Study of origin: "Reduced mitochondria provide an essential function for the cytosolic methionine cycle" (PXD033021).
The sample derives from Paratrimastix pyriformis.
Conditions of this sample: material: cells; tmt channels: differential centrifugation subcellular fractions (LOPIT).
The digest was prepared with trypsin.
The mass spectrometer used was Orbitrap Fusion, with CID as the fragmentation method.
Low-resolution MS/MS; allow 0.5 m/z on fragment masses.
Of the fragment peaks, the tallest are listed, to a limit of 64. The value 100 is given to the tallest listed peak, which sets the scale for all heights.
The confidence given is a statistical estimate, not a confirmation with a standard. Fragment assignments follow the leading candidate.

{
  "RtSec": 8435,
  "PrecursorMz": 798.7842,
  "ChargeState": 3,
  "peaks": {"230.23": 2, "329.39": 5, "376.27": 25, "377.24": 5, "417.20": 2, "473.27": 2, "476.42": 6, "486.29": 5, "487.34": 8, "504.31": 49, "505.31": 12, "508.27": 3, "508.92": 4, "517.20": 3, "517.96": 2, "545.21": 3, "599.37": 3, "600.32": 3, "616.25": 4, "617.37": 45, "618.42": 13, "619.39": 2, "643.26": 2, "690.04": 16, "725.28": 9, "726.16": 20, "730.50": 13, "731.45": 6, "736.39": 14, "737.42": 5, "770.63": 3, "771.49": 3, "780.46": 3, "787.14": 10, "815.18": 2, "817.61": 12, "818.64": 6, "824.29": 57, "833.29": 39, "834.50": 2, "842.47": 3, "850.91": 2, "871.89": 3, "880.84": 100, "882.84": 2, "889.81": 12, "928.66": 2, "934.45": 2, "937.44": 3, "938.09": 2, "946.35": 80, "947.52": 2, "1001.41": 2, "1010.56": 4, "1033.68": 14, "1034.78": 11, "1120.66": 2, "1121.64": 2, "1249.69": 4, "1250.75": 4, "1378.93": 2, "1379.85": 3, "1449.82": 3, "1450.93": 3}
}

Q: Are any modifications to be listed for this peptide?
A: Yes. Mods: a TMT 6/10/11-plex tag on the N-terminus and a TMT 6/10/11-plex tag on K17.

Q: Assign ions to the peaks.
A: y1 +K[TMT6plex] at 376.27 | y2 +Q at 504.31 | y3 +I at 617.37 | y4 +L at 730.50 | y5 +S at 817.61 | y7 2+ +AQ at 508.92 | b1 +[TMT6plex]-V at 329.39 | b2 +F at 476.42 | b4 +PY at 736.39 | b6 +PT at 934.45 | b8 +VS at 1120.66 | b9 +E at 1249.69 | b10 2+ +E at 690.04 | b11 +A at 1449.82 | b11 2+ at 725.28 | b14 2+ +QSL at 889.81 | b15 2+ +I at 946.35 | y2-H2O at 486.29 | y2-NH3 at 487.34 | y3-H2O at 599.37 | y3-NH3 at 600.32 | y6-NH3 at 928.66 | b12-H2O 2+ at 780.46 | b13-H2O 2+ at 824.29 | b14-H2O 2+ at 880.84 | b13 2+ or b5 at 833.29 | b7 or y16 2+ at 1033.68 | y1 M+1 at 377.24 | y2 M+1 at 505.31 | y3 M+1 at 618.42 | y4 M+1 at 731.45 | b4 M+1 at 737.42 | y5 M+1 at 818.64 | b9 M+1 at 1250.75 | b11 M+1 at 1450.93

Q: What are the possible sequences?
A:
1. [TMT6plex]-VFPYPTVSEEAQSLIQK[TMT6plex] (firm, 99%)

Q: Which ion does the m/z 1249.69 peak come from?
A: m/z 1249.69: b9, the first 9 residues (VFPYPTVSE), charge 1+.

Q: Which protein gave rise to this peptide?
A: YjjI family glycine radical enzyme (PAPYR_3993, A0ABQ8UL40), residues 57 to 73.

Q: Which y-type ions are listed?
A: y1, y2, y3, y4, y5 and y7.

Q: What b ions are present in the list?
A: b1, b2, b4, b6, b8, b9, b10, b11, b14 and b15.